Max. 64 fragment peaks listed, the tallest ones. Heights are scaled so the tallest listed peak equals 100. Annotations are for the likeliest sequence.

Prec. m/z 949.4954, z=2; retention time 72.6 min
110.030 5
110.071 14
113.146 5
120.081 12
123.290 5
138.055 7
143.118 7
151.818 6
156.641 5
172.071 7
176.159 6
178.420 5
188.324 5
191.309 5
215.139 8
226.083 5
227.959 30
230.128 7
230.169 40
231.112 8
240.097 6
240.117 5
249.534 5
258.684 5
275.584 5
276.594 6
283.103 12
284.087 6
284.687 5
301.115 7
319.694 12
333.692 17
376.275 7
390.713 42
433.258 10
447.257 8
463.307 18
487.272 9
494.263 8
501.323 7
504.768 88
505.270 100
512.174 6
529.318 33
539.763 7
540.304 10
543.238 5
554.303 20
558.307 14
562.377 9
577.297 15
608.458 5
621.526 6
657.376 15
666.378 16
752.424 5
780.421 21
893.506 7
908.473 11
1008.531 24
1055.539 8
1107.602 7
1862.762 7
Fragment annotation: 376.275 y1 +K[+229.1629], 463.307 y2 +S, 562.377 y3 +V, 908.473 y6 +GC[+57.0215]E, 1055.539 y7 +F, 487.272 b3 +[+229.1629]-AGE, 558.307 b4 +A, 657.376 b5 +V, 540.304 b4-H2O, 120.081 imm F, 230.169 cleaved tag
Leading candidate: [+229.1629]-AGEAVWFGC[+57.0215]EVSK[+229.1629]
Estimated confidence: strong
Monoisotopic mass: 1896.9810 Da
Matched intensity: 19%
Taxon: Drosophila melanogaster
Measured neutral mass: 1896.976 Da
Order taken from the database: A1-E3, G8-E10

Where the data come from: Sample species: Drosophila melanogaster. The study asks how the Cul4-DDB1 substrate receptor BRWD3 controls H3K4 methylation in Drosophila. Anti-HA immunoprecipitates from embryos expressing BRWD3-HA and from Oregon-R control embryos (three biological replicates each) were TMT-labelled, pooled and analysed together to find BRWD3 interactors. Conditions of this sample: material: embryos; time: 18-24 h after egg laying; extract: anti-HA immunoprecipitation; mixed conditions: BRWD3-HA IP and Oregon-R control IP, 3 replicates each. The peptides come from proteins digested with trypsin. Instrument and fragmentation method: Orbitrap Fusion, HCD.